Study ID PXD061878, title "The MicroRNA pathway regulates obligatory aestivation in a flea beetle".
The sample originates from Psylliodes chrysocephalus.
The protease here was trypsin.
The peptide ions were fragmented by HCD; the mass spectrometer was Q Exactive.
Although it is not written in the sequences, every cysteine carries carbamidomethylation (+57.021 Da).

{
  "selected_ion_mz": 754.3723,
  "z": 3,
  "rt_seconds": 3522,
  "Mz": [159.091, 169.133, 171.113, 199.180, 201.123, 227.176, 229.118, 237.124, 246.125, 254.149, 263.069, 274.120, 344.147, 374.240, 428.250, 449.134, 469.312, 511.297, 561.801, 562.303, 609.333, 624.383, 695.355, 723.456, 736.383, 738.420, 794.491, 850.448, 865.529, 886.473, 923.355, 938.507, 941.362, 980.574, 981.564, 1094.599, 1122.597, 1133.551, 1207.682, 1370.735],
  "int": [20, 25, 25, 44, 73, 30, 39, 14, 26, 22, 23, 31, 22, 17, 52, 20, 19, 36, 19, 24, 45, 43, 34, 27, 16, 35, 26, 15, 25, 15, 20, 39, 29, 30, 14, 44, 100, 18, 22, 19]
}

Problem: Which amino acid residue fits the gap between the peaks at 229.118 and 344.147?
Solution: The spacing of 115.029 matches aspartate (D), whose residue mass is 115.027.

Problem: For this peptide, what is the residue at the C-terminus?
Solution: That is lysine (K).

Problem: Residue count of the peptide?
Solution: Number of residues: 20.

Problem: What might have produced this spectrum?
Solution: VEDM(+15.99)ADLTYLNDAAVLHNLK
ID confidence: confident
Other candidates: none found

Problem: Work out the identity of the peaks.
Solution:
201.123 a(2)
229.118 b(2)
344.147 b(3)
374.240 y(3)
449.134 internal-DM(+15.99)AD
511.297 y(4)
624.383 y(5)
723.456 y(6)
794.491 y(7)
850.448 y(15)^2
865.529 y(8)
1094.599 y(10)
1207.682 y(11)
1370.735 y(12)

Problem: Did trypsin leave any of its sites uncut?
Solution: Missed sites: 0.